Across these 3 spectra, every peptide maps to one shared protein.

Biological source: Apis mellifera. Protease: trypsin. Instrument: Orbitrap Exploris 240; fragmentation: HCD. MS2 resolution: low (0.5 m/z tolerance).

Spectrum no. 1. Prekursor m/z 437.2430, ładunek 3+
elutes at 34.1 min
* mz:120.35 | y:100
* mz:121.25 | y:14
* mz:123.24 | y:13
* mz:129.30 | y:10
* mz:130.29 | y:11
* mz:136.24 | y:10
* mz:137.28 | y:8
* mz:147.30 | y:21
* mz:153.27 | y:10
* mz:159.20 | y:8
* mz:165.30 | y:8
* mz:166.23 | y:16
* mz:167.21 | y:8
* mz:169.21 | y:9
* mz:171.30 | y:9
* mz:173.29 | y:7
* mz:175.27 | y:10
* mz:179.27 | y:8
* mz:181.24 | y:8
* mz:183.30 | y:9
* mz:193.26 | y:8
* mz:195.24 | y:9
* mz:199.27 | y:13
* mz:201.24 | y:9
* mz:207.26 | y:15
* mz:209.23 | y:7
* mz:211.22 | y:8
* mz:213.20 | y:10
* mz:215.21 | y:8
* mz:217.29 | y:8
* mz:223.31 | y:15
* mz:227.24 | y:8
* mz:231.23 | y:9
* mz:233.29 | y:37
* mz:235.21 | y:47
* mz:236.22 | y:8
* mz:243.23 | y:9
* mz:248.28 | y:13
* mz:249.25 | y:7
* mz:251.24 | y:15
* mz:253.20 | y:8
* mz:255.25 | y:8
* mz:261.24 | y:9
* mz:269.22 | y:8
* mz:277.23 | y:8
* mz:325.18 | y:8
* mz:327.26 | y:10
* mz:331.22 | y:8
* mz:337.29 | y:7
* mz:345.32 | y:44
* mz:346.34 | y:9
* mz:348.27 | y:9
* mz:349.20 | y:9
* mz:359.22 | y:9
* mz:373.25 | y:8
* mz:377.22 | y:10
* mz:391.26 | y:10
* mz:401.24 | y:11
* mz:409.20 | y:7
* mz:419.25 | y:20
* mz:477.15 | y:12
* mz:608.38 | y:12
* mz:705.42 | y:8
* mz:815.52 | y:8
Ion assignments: 147.30 -> y1 +K; 248.28 -> y2 +T; 345.32 -> y3 +P; 173.29 -> y3^2+; 815.52 -> y7; 261.24 -> b2 +FL; 608.38 -> b5 +PHI; 327.26 -> y3-H2O; 243.23 -> b2-H2O; 233.29 -> a2; 120.35 -> imm F
Peptide: FLPHIELDPTK
Reliability: 0.99
Other possibilities: none found

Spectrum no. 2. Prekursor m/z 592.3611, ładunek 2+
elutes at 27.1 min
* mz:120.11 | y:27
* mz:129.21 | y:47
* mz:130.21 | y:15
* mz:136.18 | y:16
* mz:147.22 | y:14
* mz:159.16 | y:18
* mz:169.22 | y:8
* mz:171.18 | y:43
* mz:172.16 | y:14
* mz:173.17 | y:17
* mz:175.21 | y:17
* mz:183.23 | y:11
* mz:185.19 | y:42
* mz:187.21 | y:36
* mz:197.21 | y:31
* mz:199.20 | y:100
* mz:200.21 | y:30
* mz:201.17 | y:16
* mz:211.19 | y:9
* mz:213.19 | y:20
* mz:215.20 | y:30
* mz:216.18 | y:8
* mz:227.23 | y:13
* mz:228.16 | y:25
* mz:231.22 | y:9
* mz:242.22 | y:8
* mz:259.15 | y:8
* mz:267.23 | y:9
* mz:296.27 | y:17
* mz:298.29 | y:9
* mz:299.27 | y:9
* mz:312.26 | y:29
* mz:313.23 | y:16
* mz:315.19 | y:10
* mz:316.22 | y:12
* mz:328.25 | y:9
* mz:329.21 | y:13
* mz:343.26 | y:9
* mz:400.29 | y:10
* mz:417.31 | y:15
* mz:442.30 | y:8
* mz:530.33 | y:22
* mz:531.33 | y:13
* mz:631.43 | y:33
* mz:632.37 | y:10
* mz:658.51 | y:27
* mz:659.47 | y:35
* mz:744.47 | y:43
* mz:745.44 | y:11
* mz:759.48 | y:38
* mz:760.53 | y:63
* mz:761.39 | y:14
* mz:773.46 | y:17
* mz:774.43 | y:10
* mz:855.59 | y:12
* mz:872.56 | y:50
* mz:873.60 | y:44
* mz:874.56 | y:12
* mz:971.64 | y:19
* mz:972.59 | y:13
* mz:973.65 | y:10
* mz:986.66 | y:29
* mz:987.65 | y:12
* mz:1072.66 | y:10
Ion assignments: 175.21 -> y1 +R; 530.33 -> y6; 658.51 -> y8 +GA; 759.48 -> y9 +T; 872.56 -> y10 +I; 199.20 -> b2 +VV; 312.26 -> b3 +I; 215.20 -> y2-NH3; 328.25 -> y3-NH3; 171.18 -> a2
Peptide: VVIITGAGAGLGR
Reliability: 0.99
Other possibilities: none found

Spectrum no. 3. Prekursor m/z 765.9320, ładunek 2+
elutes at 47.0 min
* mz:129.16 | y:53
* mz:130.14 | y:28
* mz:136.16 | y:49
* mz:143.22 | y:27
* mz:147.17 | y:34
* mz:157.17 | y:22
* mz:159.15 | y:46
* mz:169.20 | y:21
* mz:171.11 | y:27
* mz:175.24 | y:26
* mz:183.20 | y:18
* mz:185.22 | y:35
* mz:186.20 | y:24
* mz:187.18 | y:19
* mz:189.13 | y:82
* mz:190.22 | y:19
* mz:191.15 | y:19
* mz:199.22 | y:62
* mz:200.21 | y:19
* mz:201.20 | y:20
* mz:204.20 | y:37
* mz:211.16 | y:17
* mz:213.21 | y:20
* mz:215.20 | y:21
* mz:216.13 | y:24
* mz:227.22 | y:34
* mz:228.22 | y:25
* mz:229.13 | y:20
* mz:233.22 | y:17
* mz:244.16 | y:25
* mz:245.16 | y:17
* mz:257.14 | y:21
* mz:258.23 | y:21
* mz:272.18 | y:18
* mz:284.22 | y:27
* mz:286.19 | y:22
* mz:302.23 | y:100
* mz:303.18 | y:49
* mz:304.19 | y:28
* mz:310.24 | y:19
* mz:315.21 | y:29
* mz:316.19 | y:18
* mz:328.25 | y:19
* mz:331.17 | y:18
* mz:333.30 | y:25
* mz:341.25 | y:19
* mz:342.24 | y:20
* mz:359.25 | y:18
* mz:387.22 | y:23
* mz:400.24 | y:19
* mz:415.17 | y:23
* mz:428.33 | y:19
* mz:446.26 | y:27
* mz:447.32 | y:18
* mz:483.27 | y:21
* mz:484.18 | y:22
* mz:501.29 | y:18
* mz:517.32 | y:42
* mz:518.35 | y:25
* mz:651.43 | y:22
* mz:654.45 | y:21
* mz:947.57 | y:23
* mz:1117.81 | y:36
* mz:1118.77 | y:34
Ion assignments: 147.17 -> y1 +K; 204.20 -> y2 +G; 333.30 -> y3 +E; 446.26 -> y4 +I; 517.32 -> y5 +A; 189.13 -> b2 +MG; 302.23 -> b3 +L; 415.17 -> b4 +I; 129.16 -> y1-H2O; 315.21 -> y3-H2O; 428.33 -> y4-H2O; 171.11 -> b2-H2O; 284.22 -> b3-H2O; 387.22 -> a4
Peptide: MGLIGLTNTLAIEGK
Reliability: 0.99
Other possibilities: none found

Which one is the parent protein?
Peroxisomal multifunctional enzyme type 2 (LOC409986, A0A7M7H4U4).

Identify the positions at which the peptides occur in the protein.
VVIITGAGAGLGR (12-24), MGLIGLTNTLAIEGK (170-184), FLPHIELDPTK (380-390).

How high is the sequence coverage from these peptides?
39 of 727 residues (5%).